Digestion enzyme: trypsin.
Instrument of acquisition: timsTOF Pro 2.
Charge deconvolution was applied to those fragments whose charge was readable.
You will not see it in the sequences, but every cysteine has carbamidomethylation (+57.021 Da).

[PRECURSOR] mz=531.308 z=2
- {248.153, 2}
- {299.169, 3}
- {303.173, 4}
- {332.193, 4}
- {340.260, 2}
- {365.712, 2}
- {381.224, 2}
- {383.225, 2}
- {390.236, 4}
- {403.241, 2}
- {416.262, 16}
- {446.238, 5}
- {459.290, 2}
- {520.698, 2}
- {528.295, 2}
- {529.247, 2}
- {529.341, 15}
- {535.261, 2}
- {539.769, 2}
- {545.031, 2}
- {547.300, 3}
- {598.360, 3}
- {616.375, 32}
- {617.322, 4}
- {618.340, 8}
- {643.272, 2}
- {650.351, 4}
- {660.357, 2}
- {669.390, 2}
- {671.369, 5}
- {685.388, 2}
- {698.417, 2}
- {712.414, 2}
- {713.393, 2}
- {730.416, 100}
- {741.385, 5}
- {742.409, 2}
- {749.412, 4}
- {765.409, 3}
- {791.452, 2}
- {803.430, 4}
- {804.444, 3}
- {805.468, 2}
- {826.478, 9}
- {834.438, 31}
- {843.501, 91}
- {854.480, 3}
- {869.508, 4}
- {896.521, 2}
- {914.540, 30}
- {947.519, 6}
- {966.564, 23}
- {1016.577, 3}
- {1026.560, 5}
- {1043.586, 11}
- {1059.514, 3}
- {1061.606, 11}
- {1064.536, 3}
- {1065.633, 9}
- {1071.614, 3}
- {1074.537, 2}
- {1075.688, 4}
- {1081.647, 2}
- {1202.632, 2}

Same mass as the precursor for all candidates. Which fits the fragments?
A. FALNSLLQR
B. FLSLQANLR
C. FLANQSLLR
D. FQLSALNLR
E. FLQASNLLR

Which one? A, FALNSLLQR. The counts of b and y ions that match are 10 for A, 1 for B, 6 for C, 1 for D and 1 for E.

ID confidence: almost certain
Assignments: 303.173 -> y2 +QR | 416.262 -> y3 +L | 529.341 -> y4 +L | 616.375 -> y5 +S | 730.416 -> y6 +N | 365.712 -> y6 2+ | 843.501 -> y7 +L | 914.540 -> y8 +A | 332.193 -> b3 +FAL | 446.238 -> b4 +N | 598.360 -> y5-H2O | 712.414 -> y6-H2O | 713.393 -> y6-NH3 | 826.478 -> y7-NH3 | 896.521 -> y8-H2O | 742.409 -> b7-NH3 | 1061.606 -> prec | 299.169 -> int. ALN